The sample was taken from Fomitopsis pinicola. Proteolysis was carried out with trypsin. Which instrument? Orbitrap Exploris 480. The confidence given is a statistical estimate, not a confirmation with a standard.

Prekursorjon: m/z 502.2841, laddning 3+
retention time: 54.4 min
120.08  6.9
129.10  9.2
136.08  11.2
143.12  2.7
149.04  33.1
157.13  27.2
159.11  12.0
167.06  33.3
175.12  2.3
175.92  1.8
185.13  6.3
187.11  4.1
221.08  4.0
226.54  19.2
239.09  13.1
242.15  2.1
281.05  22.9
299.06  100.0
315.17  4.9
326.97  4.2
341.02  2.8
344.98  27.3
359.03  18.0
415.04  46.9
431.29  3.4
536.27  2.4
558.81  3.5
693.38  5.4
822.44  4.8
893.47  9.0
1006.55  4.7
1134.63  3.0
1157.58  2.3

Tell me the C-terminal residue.
The residue is lysine (K).

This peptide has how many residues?
14 residues.

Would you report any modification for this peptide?
None to report.

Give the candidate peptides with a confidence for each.
AISVQLAEFDGVKK (confidence 99%)

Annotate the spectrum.
120.08 = imm. F, 129.10 = y1-H2O, 157.13 = a2, 185.13 = b2, 431.29 = y4, 558.81 = y10-H2O++, 693.38 = y6, 822.44 = y7, 893.47 = y8, 1006.55 = y9, 1134.63 = y10

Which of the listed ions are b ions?
b2.

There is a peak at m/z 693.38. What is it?
For m/z 693.38, the assignment is y6: the last 6 residues (FDGVKK), charge 1+.

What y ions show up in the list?
y4, y6, y7, y8, y9 and y10.

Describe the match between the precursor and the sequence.
The theoretical m/z is 502.2838, which gives an error of +0.5 ppm.